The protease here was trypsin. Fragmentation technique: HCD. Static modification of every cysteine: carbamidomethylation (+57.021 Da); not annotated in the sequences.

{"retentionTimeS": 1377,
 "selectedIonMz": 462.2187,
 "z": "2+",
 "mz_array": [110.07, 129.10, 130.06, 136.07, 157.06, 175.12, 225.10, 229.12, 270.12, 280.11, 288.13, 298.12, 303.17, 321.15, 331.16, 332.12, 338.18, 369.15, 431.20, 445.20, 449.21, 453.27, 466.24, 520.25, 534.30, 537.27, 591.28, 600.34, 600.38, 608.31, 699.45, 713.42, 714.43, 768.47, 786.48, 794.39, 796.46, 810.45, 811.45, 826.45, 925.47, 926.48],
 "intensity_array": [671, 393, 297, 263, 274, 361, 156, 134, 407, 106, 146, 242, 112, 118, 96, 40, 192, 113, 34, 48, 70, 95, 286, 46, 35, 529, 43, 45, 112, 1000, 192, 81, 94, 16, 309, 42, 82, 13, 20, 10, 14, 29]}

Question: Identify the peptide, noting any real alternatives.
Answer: EWAAQYR
Certainty: near certain, 99%
Other candidates: nothing close

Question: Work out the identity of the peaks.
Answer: immonium Y 136.07 | y1 175.12 | a2 288.13 | b2-18 298.12 | y2-17 321.15 | y2 338.18 | b3-18 369.15 | y3-17 449.21 | y3 466.24 | y4-17 520.25 | y4 537.27 | y5-17 591.28 | y5 608.31 | y6 794.39

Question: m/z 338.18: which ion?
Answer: That's y2 at m/z 338.18, in other words the last 2 residues (YR), charge 1+.